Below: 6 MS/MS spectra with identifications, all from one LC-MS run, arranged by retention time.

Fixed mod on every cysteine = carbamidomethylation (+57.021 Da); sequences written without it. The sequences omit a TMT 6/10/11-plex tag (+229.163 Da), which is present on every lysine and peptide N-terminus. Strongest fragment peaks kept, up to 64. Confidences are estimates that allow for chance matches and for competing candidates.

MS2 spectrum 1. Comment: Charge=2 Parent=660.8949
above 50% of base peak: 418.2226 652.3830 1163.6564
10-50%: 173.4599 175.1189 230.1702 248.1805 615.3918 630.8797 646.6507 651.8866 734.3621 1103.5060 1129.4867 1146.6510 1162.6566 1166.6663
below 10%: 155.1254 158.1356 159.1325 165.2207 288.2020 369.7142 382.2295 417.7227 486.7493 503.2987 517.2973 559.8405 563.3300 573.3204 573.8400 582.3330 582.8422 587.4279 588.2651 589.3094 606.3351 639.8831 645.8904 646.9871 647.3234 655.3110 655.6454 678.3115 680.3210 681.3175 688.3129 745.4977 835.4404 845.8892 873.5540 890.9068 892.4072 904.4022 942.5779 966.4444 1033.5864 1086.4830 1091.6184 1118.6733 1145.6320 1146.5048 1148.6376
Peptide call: KSAQCLR
Conf.: 0.99
Other contenders: none
PTMs: only the fixed ones
Chemical formula: C50[13C]8H103N15[15N]2O15S
Protein: Antileukoproteinase (SLPI, P03973)
Fragment assignments:
175.1189  y1
230.1702  cleaved tag
288.2020  y2
517.2973  b5++
573.8400  b6++
587.4279  b1
647.3234  y5
651.8866  precursor-H2O++
652.3830  precursor-NH3++
734.3621  y6
745.4977  b3
873.5540  b4
1033.5864  b5

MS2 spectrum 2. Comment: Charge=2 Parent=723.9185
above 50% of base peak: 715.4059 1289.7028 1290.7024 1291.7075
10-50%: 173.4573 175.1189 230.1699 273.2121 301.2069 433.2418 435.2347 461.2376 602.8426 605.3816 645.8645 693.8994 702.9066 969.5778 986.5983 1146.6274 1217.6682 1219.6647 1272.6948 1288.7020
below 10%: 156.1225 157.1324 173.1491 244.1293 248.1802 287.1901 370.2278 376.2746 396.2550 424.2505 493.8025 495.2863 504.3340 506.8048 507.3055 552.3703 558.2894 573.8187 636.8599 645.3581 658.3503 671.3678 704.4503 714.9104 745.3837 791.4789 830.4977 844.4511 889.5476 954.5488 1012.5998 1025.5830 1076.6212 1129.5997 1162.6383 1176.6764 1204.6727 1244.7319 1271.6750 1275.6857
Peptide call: ACPPKPYR
Conf.: 0.95
Other contenders: none
PTMs: only the fixed ones
Chemical formula: C60[13C]8H109N15[15N]2O15S
Protein: Dynein axonemal heavy chain 8 (DNAH8, Q96JB1)
Fragment assignments:
175.1189  y1
230.1699  cleaved tag
273.2121  a1
301.2069  b1
433.2418  a2
435.2347  y3
461.2376  b2
493.8025  y6++
506.8048  b5++
552.3703  PPK internal
558.2894  b3
573.8187  y7++
636.8599  b7++
714.9104  precursor-H2O++
715.4059  precursor-NH3++
889.5476  y5
969.5778  y6-NH3
986.5983  y6
1012.5998  b5
1129.5997  y7-NH3
1146.6274  y7

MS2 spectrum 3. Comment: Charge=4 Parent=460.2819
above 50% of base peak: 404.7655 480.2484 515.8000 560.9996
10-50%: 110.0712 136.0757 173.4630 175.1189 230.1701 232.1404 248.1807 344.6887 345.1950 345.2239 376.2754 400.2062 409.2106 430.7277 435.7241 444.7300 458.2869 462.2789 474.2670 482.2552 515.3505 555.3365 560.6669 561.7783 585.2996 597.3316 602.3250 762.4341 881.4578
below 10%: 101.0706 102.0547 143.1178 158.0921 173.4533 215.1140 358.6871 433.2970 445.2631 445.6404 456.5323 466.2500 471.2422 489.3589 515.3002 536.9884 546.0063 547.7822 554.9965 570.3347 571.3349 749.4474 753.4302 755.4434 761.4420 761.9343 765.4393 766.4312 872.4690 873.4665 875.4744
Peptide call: NKVDDYIKR
Conf.: 0.95
Other contenders: none
PTMs: only the fixed ones
Chemical formula: C74[13C]12H143N18[15N]3O22
Protein: NEDD8-conjugating enzyme UBE2F (UBE2F, Q969M7)
Fragment assignments:
136.0757  imm(Y)
158.0921  y1-NH3
175.1189  y1
230.1701  cleaved tag
404.7655  y4++
458.2869  b4++
462.2789  y5++
515.3505  y2-NH3
515.8000  b5++
555.3365  b8+++
597.3316  b6++

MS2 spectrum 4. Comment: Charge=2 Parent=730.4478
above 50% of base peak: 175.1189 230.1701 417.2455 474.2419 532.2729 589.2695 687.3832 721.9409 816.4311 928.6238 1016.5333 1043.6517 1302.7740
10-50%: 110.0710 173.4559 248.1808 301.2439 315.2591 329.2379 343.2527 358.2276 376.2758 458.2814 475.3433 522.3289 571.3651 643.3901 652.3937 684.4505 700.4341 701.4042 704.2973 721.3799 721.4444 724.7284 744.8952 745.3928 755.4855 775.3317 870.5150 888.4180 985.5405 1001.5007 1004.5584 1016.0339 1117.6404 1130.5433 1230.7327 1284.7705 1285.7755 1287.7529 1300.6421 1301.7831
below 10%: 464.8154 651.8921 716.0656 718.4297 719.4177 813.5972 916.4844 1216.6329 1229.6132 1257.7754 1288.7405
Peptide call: LIKDDIER
Conf.: 0.99
Other contenders: none
PTMs: only the fixed ones
Chemical formula: C59[13C]8H116N14[15N]2O19
Fragment assignments:
175.1189  y1
230.1701  cleaved tag
315.2591  a1
343.2527  b1
417.2455  y3
464.8154  b4++
522.3289  b5++
532.2729  y4
643.3901  b7++
701.4042  IKDD internal
721.4444  precursor-H2O++
721.9409  precursor-NH3++
813.5972  b3
928.6238  b4
1004.5584  y6
1043.6517  b5
1117.6404  y7
1257.7754  a7
1285.7755  b7

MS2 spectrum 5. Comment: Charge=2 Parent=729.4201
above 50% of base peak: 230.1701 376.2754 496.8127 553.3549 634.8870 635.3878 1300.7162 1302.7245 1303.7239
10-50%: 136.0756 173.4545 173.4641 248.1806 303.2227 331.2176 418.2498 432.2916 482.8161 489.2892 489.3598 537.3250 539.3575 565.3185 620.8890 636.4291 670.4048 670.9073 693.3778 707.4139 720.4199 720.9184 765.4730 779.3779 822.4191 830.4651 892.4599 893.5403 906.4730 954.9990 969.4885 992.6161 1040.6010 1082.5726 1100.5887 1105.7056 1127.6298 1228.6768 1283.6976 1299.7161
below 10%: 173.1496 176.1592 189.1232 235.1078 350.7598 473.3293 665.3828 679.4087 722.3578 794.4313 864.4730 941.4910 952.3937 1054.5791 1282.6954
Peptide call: TSFQEFLK
Conf.: 0.90
Other contenders: none
PTMs: only the fixed ones
Chemical formula: C63[13C]8H110N12[15N]2O18
Protein: Sperm flagellar protein 2 (SPEF2, Q9C093)
Fragment assignments:
230.1701  cleaved tag
303.2227  a1
331.2176  b1
376.2754  y1
418.2498  b2
489.3598  y2
537.3250  a3
565.3185  b3
636.4291  y3
665.3828  a4
693.3778  b4
720.4199  precursor-H2O++
720.9184  precursor-H2O++ M+1
765.4730  y4
822.4191  b5
941.4910  a6
969.4885  b6
1040.6010  y6
1054.5791  a7
1082.5726  b7
1127.6298  y7

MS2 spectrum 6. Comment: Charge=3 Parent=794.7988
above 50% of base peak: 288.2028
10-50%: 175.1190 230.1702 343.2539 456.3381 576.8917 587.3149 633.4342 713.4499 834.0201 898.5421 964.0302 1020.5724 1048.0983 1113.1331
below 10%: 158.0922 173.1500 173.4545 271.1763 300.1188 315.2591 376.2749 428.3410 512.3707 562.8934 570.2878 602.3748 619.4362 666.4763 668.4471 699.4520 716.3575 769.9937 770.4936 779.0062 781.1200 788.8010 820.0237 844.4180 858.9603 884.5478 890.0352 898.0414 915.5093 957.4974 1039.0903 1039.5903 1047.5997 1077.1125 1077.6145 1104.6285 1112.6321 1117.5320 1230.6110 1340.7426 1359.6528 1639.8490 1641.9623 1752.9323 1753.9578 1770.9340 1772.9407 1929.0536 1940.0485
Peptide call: LLPLKELCLQEPSDLR
Conf.: 0.99
Other contenders: none
PTMs: only the fixed ones
Chemical formula: C101[13C]8H186N24[15N]2O30S
Protein: Armadillo repeat-containing protein 3 (ARMC3, Q5W041)
Fragment assignments:
158.0922  y1-NH3
175.1190  y1
230.1702  cleaved tag
271.1763  y2-NH3
288.2028  y2
300.1188  PSD internal
315.2591  a1
343.2539  b1
428.3410  a2
456.3381  b2
512.3707  b5++
570.2878  y5-NH3
576.8917  b6++
587.3149  y5
633.4342  b7++
666.4763  b4
713.4499  b8++
716.3575  y6
769.9937  b9++
770.4936  b9++ M+1
788.8010  precursor-H2O+++
834.0201  b10++
844.4180  y7
858.9603  y12++
890.0352  b11-NH3++
898.5421  b11++
915.5093  y13++
957.4974  y8
964.0302  y14++
1020.5724  y15++
1039.0903  b14-H2O++
1039.5903  b14-NH3++
1048.0983  b14++
1117.5320  y9
1230.6110  y10
1359.6528  y11

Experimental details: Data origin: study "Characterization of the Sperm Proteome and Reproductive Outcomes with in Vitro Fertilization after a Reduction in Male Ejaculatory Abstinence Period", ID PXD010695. The sample was sourced from Homo sapiens. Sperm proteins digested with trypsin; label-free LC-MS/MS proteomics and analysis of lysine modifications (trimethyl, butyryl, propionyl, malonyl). Proteins were subjected to digestion with trypsin. Tandem mass spectra were obtained on Orbitrap Fusion by means of HCD fragmentation.